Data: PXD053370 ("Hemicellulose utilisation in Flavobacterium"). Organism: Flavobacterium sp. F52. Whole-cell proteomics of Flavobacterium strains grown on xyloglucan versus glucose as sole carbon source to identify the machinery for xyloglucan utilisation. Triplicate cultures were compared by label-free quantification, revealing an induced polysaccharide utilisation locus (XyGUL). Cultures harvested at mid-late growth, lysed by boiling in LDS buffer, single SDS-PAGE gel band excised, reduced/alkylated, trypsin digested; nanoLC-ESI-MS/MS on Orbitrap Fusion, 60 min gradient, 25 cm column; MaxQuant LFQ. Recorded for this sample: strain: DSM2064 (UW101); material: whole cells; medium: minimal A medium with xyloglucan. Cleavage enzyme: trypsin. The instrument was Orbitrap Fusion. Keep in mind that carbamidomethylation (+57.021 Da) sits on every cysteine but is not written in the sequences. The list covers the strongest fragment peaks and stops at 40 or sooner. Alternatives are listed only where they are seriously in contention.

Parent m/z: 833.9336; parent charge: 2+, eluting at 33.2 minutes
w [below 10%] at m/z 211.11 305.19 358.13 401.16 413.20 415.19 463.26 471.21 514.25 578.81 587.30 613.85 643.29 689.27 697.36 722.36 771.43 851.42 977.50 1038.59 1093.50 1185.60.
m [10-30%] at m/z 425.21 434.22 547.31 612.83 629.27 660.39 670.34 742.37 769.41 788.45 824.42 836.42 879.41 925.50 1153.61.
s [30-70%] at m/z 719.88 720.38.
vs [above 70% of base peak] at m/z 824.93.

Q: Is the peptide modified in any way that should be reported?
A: None.

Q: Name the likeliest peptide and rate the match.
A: EVVDADIHQIIEASK - confident

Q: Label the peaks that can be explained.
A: 211.11 b2-18 | 305.19 y3 | 401.16 int. VDAD | 434.22 y4 | 463.26 y8^2+ | 514.25 b5 | 547.31 y5 | 612.83 y11^2+ | 629.27 b6 | 660.39 y6 | 670.34 y12^2+ | 719.88 y13^2+ | 720.38 y13^2+ isotope | 742.37 b7 | 769.41 y14^2+ | 771.43 y7-17 | 788.45 y7 | 824.93 p-18^2+ | 851.42 a8 | 879.41 b8 | 925.50 y8 | 1038.59 y9 | 1153.61 y10

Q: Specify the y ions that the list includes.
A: y3, y4, y5, y6, y7, y8, y9, y10, y11, y12, y13 and y14.